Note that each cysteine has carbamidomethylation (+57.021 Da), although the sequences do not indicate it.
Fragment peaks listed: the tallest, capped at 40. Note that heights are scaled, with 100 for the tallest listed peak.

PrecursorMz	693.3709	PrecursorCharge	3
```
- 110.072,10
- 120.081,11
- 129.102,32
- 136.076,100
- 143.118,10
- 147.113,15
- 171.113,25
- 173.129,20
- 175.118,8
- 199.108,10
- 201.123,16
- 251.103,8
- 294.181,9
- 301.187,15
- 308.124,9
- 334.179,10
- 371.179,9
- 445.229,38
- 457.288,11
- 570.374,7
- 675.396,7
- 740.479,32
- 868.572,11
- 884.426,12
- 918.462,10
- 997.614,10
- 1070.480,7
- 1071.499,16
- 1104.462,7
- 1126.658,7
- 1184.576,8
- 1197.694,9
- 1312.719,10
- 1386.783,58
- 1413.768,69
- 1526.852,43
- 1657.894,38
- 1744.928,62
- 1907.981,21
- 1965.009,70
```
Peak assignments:
- 147.113: y1+ +K
- 301.187: y3+ +PG
- 457.288: y4+ +R
- 570.374: y5+ +I
- 740.479: y7+ +GL
- 868.572: y8+ +K
- 997.614: y9+ +E
- 1126.658: y10+ +E
- 1197.694: y11+ +A
- 1312.719: y12+ +D
- 1413.768: y13+ +T
- 1526.852: y14+ +I
- 1657.894: y15+ +M
- 1744.928: y16+ +S
- 1907.981: y17+ +Y
- 1965.009: y18+ +G
- 171.113: b2+ +IG
- 334.179: b3+ +Y
- 129.102: y1-H2O+
- 143.118: a2+
- 251.103: YS internal
- 308.124: GYS internal
- 136.076: imm. Y
Putative peptide: IGYSMITDAEEKGLIRPGK
Assignment confidence: very high, 99%
Mods: none
Elemental formula: C91H152N24O29S
Theoretical neutral mass: 2077.0878 Da
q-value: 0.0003
Source protein: Cysteine synthase (LOC100839817, I1HC84)
Location: 118-136
Species: Brachypodium distachyon
Order not shown by the fragments: G13-L14, P17-G18

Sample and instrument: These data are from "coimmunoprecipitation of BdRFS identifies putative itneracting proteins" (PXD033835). The analysed material came from Brachypodium distachyon. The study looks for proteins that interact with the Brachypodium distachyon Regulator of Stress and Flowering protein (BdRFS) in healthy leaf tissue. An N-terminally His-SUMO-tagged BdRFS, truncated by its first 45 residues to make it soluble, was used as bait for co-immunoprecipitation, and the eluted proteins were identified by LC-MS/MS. Experimental condition: material: leaf; health: healthy; extract: co-immunoprecipitation eluate, in-gel trypsin digest. For digestion, trypsin was used. MS instrument: Q Exactive HF. The software merged each recognised isotope cluster into one peak at charge 1.